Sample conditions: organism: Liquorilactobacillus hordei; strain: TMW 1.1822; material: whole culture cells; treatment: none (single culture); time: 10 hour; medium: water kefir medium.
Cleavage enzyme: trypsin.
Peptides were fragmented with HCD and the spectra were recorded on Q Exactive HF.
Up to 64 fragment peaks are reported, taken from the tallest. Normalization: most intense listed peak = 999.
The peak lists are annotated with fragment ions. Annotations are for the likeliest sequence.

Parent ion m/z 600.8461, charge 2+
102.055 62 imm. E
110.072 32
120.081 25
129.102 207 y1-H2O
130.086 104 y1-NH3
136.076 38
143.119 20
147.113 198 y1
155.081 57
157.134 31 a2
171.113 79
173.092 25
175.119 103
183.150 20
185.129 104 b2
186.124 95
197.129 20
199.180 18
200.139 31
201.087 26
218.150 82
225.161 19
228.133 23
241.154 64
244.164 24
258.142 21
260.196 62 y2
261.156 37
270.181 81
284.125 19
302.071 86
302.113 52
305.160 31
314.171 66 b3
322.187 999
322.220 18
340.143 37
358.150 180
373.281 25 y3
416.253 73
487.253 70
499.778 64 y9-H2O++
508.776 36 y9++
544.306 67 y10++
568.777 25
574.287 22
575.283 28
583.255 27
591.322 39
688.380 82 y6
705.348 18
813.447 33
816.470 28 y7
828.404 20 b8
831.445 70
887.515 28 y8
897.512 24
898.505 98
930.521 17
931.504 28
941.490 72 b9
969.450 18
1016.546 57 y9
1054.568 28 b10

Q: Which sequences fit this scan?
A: LAEAKAEDLIK (99%)

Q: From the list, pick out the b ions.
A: b2, b3, b8, b9 and b10.

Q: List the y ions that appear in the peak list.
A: y1, y2, y3, y6, y7, y8, y9 and y10.